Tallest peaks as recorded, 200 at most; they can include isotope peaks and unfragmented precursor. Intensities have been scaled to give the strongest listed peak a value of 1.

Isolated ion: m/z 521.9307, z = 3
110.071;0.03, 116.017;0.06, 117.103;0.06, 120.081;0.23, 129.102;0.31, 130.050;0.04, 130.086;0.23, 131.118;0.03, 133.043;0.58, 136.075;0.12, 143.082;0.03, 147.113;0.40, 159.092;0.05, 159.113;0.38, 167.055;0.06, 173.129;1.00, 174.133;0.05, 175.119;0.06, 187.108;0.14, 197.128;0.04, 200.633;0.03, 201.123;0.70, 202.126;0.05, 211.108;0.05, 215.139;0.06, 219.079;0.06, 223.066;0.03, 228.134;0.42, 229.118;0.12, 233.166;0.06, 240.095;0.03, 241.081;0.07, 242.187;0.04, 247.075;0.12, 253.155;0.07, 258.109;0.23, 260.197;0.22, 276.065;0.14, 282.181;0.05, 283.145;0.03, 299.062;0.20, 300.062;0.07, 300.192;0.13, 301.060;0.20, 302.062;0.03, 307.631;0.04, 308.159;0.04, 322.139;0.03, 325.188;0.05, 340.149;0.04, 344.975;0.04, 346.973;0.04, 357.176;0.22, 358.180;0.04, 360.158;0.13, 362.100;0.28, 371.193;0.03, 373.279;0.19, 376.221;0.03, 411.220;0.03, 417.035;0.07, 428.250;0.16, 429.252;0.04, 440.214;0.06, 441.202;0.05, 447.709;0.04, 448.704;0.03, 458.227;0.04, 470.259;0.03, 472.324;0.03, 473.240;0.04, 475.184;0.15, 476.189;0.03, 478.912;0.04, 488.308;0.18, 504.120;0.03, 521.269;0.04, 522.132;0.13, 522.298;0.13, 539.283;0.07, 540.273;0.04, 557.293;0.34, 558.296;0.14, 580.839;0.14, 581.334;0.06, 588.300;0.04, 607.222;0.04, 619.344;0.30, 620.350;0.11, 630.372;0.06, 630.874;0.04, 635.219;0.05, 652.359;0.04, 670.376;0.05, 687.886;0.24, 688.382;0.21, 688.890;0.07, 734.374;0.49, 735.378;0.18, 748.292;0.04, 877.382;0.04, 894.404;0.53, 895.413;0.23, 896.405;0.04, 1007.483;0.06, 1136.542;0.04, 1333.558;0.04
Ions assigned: 129.102 y1-H2O, 130.086 y1-NH3, 133.043 immonium C(cam), 147.113 y1, 173.129 a2, 174.133 a2 isotope, 201.123 b2, 202.126 b2 isotope, 219.079 internal-DM-CO, 228.134 internal-VQ, 229.118 internal-DL, 242.187 y2-H2O, 247.075 internal-DM, 258.109 internal-QE, 260.197 y2, 276.065 internal-C(+57.02)D, 282.181 b3-H2O, 300.192 b3, 357.176 internal-VQE, 358.180 internal-VQE isotope, 360.158 internal-MDL, 362.100 internal-DMD, 371.193 internal-QEL, 373.279 y3, 411.220 b4-NH3, 428.250 b4, 429.252 b4 isotope, 447.709 y7²⁺, 470.259 internal-VQEL, 473.240 internal-MDLL, 475.184 internal-DMDL, 476.189 internal-DMDL isotope, 488.308 y4, 522.132 internal-C(+57.02)DMD, 539.283 b5-H2O, 540.273 b5-NH3, 557.293 b5, 558.296 b5 isotope, 619.344 y5, 620.350 y5 isotope, 652.359 b6-H2O, 670.376 b6, 734.374 y6, 735.378 y6 isotope, 877.382 y7-NH3, 894.404 y7, 895.413 y7 isotope, 1007.483 y8, 1136.542 y9
Sequence: TVVQELC(+57.02)DMDLLK (high)
Calculated monoisotopic mass: 1562.7684 Da
Error: +1.2 ppm
Cleavages seen: 11 of 12
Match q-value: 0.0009
Source protein: Vitellogenin (NEMVEDRAFT_v1g205229, A7S177)
Protein's organism: Nematostella vectensis
Observed mass: 1562.770 Da
Termini: one end was not made by the enzyme

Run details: Organism(s): Nematostella vectensis. The proteins were cleaved with trypsin. Instrument: Q Exactive (fragmentation by HCD).